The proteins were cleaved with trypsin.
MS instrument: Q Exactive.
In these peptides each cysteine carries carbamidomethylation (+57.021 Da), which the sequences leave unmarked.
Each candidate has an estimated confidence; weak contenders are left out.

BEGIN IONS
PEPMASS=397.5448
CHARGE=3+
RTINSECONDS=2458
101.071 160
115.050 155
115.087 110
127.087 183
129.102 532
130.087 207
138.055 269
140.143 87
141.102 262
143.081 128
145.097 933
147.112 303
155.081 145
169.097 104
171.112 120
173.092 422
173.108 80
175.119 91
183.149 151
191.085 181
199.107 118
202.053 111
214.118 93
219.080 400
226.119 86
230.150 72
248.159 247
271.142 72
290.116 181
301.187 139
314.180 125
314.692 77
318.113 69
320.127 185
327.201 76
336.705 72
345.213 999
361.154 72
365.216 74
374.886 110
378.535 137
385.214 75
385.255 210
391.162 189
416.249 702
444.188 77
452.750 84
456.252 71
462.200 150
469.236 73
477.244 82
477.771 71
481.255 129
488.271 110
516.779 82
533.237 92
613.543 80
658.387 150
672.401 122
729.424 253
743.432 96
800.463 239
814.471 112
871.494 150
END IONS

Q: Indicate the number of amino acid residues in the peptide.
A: It contains 11 residues.

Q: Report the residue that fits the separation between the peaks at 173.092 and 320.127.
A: The peaks are 147.035 apart, matching methionine (M) with oxidation with residue mass 147.035.

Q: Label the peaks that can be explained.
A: internal-AA-CO (115.087); y1-H2O (129.102); y1-NH3 (130.087); internal-AP-CO (141.102); internal-AA (143.081); a2 (145.097); y1 (147.112); b2-H2O (155.081); internal-AP (169.097); internal-PT-CO (171.112); b2 (173.092); y3^2 (173.108); internal-AM[Oxidation]-CO (191.085); internal-PT (199.107); internal-AAA (214.118); internal-AM[Oxidation] (219.080); y2-H2O (230.150); y2 (248.159); internal-AM[Oxidation]A (290.116); internal-AK[GG] (314.180); b3 (320.127); y3-H2O (327.201); y3 (345.213); internal-AM[Oxidation]AA (361.154); y6^2 (365.216); b4 (391.162); y4 (416.249); b5-H2O (444.188); internal-AAAK[GG] (456.252); b5 (462.200); b6-CH4SO (469.236); b6 (533.237); y5 (658.387); y6 (729.424); y7 (800.463); y8 (871.494)

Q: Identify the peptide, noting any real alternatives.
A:
* TAM[Oxidation]AAAK[GG]APTK 99%